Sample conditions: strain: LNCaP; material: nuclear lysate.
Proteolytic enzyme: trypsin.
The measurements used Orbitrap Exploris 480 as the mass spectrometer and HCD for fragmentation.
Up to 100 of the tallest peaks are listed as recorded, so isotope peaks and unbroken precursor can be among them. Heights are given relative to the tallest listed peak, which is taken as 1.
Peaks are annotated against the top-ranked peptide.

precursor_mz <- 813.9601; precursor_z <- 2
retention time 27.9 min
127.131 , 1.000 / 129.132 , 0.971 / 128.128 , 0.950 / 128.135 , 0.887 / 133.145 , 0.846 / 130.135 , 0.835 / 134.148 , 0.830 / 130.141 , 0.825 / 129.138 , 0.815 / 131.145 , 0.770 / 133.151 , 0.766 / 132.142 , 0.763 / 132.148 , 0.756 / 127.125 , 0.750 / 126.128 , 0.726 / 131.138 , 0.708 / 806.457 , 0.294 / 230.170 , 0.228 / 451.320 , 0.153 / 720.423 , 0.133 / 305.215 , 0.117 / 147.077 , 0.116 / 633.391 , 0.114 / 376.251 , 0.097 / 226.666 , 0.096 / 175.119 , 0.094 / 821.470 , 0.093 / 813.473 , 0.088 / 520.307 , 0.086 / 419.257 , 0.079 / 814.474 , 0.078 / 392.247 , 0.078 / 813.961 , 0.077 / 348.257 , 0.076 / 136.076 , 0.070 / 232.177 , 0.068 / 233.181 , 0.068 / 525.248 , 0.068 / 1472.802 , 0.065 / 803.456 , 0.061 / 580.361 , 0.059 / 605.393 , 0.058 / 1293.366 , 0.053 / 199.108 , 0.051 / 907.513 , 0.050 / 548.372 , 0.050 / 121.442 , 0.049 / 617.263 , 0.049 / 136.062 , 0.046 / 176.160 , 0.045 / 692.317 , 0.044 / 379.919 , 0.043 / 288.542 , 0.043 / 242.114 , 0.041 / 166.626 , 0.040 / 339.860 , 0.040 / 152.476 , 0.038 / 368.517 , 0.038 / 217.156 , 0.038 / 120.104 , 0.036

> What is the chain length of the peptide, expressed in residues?
The peptide is 9 residues long.

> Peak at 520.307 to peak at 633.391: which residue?
The interval measures 113.084 and matches leucine or isoleucine (L/I), residue mass 113.084.

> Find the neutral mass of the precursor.
Mass (neutral) 1625.906 Da, computed as (m/z − 1.00728) × 2.

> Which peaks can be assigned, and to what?
* 127.131 = reporter
* 129.132 = reporter
* 128.128 = reporter
* 128.135 = reporter
* 133.145 = reporter
* 130.135 = reporter
* 134.148 = reporter
* 130.141 = reporter
* 129.138 = reporter
* 131.145 = reporter
* 133.151 = reporter
* 132.142 = reporter
* 132.148 = reporter
* 127.125 = reporter
* 126.128 = reporter
* 131.138 = reporter
* 806.457 = y(4)
* 451.320 = y(1)
* 720.423 = b(4)
* 305.215 = cleaved tag
* 633.391 = b(3)
* 821.470 = b(5)
* 520.307 = b(2)
* 419.257 = b(1)
* 813.961 = precursor^2
* 803.456 = b(5)-H2O
* 580.361 = y(2)
* 605.393 = a(3)
* 907.513 = y(5)

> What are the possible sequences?
[TMTpro]-NTLSTPEEK[TMTpro], 99%

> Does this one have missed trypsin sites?
No missed cleavages.

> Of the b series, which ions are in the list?
b1, b2, b3, b4 and b5.